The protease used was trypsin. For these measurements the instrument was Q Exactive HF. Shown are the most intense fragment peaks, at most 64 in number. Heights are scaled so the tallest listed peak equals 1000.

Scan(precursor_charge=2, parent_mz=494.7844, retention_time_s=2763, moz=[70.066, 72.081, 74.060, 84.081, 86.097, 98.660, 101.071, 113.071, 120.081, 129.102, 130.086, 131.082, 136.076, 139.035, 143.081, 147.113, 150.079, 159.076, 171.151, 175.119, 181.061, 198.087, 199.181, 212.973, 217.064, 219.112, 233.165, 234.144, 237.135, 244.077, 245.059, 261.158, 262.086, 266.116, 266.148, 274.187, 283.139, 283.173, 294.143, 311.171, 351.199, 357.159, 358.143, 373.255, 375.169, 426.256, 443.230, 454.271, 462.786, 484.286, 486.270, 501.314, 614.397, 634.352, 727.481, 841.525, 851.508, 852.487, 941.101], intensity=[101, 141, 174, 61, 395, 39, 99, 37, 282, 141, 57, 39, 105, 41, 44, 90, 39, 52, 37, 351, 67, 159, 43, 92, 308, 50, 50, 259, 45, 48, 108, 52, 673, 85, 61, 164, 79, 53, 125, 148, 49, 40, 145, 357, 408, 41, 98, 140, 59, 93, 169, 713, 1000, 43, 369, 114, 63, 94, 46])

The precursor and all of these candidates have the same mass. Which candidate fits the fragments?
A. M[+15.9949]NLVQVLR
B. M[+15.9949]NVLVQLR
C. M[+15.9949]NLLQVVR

Answer: C
Matches among the b and y ions: 6 for A, 4 for B and 9 for C.

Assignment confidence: confident
Matched peaks:
y5: 614.397
y4: 501.314
b2: 262.086
b3: 375.169
imm L/I: 86.097
y6: 727.481
y3: 373.255
y1: 175.119
prec-NH3²⁺: 486.270
y2: 274.187
b2-CH4SO: 198.087
b3-CH4SO: 311.171
b3-NH3: 358.143
imm V: 72.081
y7: 841.525
b2-NH3: 245.059
imm Q: 101.071
y4-NH3: 484.286
prec-CH4SO²⁺: 462.786
b2-H2O: 244.077
b3-H2O: 357.159